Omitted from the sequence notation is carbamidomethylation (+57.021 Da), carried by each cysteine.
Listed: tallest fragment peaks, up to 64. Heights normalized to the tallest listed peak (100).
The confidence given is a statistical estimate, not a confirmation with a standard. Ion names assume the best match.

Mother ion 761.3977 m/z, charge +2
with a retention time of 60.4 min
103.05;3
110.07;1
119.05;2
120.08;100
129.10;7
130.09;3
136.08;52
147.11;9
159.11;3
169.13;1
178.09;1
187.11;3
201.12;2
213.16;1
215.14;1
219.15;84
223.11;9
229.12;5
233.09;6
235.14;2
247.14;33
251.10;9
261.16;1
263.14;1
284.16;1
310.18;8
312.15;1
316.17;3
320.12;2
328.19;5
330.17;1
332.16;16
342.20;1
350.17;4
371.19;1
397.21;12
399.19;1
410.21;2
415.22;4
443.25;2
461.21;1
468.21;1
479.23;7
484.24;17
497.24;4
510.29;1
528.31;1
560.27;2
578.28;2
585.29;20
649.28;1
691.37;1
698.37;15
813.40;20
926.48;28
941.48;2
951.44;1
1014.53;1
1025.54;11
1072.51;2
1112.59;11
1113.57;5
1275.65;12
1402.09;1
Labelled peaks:
147.11,y1
310.18,y2
397.21,y3
484.24,y4
585.29,y5
698.37,y6
813.40,y7
926.48,y8
1025.54,y9
1112.59,y10
1275.65,y11
247.14,b2
410.21,b3
497.24,b4
129.10,y1-H2O
130.09,y1-NH3
479.23,b4-H2O
219.15,a2
159.11,internal SV-CO
187.11,internal SV
201.12,internal LD-CO
213.16,internal VL
215.14,internal LT
223.11,internal YS-CO
229.12,internal LD
233.09,internal YS-H2O
235.14,internal VY-CO
251.10,internal YS
263.14,internal VY
312.15,internal DLT-H2O
328.19,internal VLD
330.17,internal DLT
332.16,internal VYS-H2O
342.20,internal LDL
350.17,internal VYS
415.22,internal SVLD
443.25,internal LDLT
120.08,F immonium
136.08,Y immonium
Possible peptides:
1) FVYSVLDLTSSYK	very strong, 99%
PTMs: none
Molecular formula: C72H108N14O22
Calculated mass: 1520.7763 Da
Precursor mass error: +3.0 ppm
Intensity explained: 93%
Bond coverage: 11 of 12
Neutral mass: 1520.781 Da
Order not fixed by the main ion series: F1-V2

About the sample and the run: Sample details: organism: Treponema pedis; material: cell pellet. Proteolysis: trypsin. Analysis was carried out on Q Exactive.